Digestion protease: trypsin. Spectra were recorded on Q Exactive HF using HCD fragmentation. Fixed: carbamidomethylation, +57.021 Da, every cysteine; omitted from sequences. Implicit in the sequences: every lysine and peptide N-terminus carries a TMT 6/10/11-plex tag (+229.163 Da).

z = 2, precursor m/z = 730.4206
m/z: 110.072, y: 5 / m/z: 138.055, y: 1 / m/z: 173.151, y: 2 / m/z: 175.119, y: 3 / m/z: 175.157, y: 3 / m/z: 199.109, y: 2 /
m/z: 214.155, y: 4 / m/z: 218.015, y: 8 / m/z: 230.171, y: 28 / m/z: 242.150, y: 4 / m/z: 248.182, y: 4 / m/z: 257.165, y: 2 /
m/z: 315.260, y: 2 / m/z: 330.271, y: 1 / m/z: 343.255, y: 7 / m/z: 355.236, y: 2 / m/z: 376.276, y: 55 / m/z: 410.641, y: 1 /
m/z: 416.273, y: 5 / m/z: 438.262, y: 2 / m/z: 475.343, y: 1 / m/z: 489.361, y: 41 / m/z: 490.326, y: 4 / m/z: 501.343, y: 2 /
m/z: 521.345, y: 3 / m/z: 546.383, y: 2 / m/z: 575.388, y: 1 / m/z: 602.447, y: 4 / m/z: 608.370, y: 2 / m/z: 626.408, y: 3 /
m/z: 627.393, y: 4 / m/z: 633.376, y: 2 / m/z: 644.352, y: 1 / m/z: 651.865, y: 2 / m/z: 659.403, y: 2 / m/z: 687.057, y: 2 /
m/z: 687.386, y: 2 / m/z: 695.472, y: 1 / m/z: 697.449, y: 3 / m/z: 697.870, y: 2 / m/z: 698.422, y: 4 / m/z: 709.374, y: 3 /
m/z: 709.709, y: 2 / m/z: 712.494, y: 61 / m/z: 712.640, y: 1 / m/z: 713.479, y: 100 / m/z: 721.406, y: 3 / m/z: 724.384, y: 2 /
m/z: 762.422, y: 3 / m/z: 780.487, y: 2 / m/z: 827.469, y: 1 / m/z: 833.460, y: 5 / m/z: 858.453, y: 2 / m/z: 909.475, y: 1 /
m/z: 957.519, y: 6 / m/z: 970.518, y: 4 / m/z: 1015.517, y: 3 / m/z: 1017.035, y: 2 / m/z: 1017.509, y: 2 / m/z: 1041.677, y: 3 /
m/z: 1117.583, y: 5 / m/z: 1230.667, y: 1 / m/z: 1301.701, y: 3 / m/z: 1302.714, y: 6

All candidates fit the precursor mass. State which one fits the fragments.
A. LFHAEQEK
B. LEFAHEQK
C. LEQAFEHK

A, i.e. LFHAEQEK.

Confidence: 99%
Fragment annotation: y_1 +K = 376.28, y_3 +QE = 633.38, y_4 +E = 762.42, y_5 +A = 833.46, y_6 +H = 970.52, y_7 +F = 1117.58, b_1 +L = 343.26, b_2 +F = 490.33, b_3 +H = 627.39, b_4 +A = 698.42, b_5 +E = 827.47, a_1 = 315.26, precursor-H2O++ = 721.41, immonium H = 110.07, whole tag = 230.17